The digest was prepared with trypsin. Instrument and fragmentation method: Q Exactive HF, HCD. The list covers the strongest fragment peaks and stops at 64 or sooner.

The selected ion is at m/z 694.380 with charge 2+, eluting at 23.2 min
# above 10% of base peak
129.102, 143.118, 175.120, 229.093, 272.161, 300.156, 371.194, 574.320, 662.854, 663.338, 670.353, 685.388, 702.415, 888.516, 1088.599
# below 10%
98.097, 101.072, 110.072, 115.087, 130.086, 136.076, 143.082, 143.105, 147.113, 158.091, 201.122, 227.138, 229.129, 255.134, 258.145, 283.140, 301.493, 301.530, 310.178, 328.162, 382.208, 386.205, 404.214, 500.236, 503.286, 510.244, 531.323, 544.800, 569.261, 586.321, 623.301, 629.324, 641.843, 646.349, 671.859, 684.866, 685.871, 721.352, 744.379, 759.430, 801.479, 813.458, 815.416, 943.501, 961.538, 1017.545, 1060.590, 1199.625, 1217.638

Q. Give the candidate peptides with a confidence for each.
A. [+57.0215]-IEAESVKAVQEK (prob. 0.85)

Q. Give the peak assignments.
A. 101.07 -> imm. Q; 129.10 -> y1-H2O; 130.09 -> y1-NH3; 143.12 -> a1; 147.11 -> y1; 258.15 -> y2-H2O; 272.16 -> a2; 300.16 -> b2; 371.19 -> b3; 386.21 -> y3-H2O; 404.21 -> y3; 500.24 -> b4; 503.29 -> y4; 544.80 -> y10 2+; 569.26 -> b5-H2O; 574.32 -> y5; 685.39 -> y6-NH3; 685.87 -> precursor-NH3 2+; 702.42 -> y6; 801.48 -> y7; 888.52 -> y8; 1017.55 -> y9; 1088.60 -> y10; 1199.63 -> y11-H2O; 1217.64 -> y11